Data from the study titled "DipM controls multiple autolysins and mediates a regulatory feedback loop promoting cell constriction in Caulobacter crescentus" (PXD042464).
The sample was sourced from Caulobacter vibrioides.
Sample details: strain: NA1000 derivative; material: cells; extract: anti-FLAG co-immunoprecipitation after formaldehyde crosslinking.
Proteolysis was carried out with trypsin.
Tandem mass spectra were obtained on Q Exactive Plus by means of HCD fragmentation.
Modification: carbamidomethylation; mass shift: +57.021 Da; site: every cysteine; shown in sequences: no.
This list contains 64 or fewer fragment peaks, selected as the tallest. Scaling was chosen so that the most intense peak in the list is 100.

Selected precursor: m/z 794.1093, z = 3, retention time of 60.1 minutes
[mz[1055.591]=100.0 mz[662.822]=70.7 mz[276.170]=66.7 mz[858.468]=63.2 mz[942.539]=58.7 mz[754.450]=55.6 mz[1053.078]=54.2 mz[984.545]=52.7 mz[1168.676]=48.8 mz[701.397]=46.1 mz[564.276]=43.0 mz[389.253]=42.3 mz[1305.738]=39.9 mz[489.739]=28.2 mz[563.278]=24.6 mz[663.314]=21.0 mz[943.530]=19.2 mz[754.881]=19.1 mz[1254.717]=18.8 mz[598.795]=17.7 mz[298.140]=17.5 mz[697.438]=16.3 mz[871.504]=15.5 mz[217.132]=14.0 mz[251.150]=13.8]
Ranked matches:
* FKLFEPEAIHIATEGPIGLAAR - good, 90%
Protein's organism: Caulobacter vibrioides; Observed mass: 2379.306 Da; Residues whose order the peaks leave open: F1-K2, F4-E5, P6-I9, T13-E14, P16-R22
Peak assignments: 1055.591 [y11], 276.170 [b2], 858.468 [y17++], 754.450 [y8], 1053.078 [y20++], 984.545 [y10], 1168.676 [y12], 701.397 [y14-NH3++], 389.253 [b3], 1305.738 [y13], 298.140 [int. PEA], 697.438 [y7], 251.150 [int. IH]